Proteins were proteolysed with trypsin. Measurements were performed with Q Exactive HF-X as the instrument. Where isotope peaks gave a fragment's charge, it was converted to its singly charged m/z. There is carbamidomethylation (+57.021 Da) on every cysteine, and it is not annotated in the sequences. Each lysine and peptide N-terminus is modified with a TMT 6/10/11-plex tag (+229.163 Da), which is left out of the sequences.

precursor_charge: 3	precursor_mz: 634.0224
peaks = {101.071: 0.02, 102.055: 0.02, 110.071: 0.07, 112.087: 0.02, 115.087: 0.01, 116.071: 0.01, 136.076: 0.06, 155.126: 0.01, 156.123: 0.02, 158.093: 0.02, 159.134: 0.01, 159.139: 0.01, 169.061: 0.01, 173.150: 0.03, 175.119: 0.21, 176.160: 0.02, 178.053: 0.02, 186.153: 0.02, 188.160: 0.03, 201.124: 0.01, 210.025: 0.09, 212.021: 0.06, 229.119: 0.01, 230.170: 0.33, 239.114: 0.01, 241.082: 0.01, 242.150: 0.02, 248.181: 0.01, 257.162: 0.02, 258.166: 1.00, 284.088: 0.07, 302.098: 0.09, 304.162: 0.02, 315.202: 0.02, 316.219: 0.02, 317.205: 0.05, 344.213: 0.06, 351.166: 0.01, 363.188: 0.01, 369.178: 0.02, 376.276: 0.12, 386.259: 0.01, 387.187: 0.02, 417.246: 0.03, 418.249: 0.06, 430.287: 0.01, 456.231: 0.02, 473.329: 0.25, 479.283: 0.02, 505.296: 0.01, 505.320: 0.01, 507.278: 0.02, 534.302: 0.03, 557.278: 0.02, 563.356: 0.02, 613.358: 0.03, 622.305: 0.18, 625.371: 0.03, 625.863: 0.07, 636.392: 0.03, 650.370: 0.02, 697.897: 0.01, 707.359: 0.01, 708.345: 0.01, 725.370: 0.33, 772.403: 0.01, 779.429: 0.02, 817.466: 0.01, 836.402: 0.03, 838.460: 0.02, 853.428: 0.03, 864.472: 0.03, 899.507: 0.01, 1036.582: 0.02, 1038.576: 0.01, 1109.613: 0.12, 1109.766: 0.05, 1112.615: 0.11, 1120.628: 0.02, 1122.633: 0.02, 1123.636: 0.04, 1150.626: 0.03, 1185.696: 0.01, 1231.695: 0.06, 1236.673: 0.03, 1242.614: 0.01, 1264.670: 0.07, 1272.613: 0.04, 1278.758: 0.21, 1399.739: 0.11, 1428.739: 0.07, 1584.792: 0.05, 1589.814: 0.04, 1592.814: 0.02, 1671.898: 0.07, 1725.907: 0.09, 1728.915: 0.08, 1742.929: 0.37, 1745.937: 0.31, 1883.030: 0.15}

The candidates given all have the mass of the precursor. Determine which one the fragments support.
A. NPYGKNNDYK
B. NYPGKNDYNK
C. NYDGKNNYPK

(C)
How many b and y ions does each candidate match? 2 for A, 3 for B and 11 for C.

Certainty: 99%
Interpreted peaks: 376.276 is y1; 473.329 is y2; 636.392 is y3; 864.472 is y5; 1278.758 is y7; 344.213 is b1; 507.278 is b2; 622.305 is b3; 1036.582 is b5; 1150.626 is b6; 1264.670 is b7; 316.219 is a1; 479.283 is a2; 1122.633 is a6; 1236.673 is a7; 136.076 is imm(Y); 230.170 is cleaved tag